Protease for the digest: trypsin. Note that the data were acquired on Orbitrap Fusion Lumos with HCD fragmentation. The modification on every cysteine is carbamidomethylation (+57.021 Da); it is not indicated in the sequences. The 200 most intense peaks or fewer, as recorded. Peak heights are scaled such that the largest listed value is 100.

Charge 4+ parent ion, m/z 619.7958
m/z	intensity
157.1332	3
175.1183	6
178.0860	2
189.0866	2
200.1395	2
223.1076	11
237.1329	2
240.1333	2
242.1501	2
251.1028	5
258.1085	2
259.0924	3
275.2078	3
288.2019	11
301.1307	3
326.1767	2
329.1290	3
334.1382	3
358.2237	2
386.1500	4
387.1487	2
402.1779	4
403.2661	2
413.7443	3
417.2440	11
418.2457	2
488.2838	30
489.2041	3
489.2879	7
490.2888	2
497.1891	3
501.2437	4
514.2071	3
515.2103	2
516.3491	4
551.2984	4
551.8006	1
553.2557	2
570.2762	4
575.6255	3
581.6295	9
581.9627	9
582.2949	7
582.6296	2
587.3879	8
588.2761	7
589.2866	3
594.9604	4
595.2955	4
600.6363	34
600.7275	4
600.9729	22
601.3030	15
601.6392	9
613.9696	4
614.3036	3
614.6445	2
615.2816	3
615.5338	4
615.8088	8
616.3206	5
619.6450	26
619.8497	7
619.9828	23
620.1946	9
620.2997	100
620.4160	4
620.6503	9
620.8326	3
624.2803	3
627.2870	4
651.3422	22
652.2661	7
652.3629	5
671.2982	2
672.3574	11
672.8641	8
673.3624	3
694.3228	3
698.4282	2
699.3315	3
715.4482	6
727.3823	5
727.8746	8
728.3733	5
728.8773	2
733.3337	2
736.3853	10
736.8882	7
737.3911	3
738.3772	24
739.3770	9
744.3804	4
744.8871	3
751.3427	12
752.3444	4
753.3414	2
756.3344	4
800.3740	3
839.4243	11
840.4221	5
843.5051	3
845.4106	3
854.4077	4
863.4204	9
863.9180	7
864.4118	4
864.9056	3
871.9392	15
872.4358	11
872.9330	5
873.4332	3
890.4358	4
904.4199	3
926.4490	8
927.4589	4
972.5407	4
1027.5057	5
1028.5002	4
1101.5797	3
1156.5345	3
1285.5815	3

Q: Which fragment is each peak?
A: y1 = 175.1183 | y2 = 288.2019 | y3 = 417.2440 | y4 = 488.2838 | y5 = 651.3422 | y5++ = 326.1767 | y6 = 738.3772 | y7 = 839.4243 | y8 = 926.4490 | y9 = 1027.5057 | y10 = 1156.5345 | y11 = 1285.5815 | y14++ = 863.4204 | b2 = 251.1028 | b5 = 652.2661 | b6 = 751.3427 | y14-H2O++ = 854.4077 | b3-H2O = 334.1382 | b6-H2O = 733.3337 | b15-H2O++ = 904.4199 | a2 = 223.1076 | a5 = 624.2803 | precursor-H2O++++ = 615.2816 | precursor-NH3++++ = 615.5338 | internal-ST = 189.0866 | internal-HV = 237.1329 | internal-EE = 259.0924 | internal-YH = 301.1307 | internal-TYH = 402.1779 | internal-STYH = 489.2041 | internal-TYHV = 501.2437 | internal-PTK[GG]EE = 699.3315 | internal-PTK[GG]EET = 800.3740 | y3 M+1 = 418.2457 | y4 M+1 = 489.2879 | y4 M+2 = 490.2888 | y6 M+1 = 739.3770 | b6 M+1 = 752.3444 | b6 M+2 = 753.3414 | y7 M+1 = 840.4221 | y14++ M+1 = 863.9180 | y14++ M+2 = 864.4118 | y14++ M+3 = 864.9056 | y8 M+1 = 927.4589 | y9 M+1 = 1028.5002

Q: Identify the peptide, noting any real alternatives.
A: YSTYHVPTK[GG]EETSTSYAELR
Confidence: 0.99

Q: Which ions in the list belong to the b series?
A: b2, b5 and b6.

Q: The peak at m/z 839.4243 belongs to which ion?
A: At m/z 839.4243: y7, corresponding to the last 7 residues (TSYAELR), charge 1+.

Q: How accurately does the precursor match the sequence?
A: With a calculated m/z of 619.7961, the error comes to -0.5 ppm.

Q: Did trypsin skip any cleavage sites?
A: No site was missed.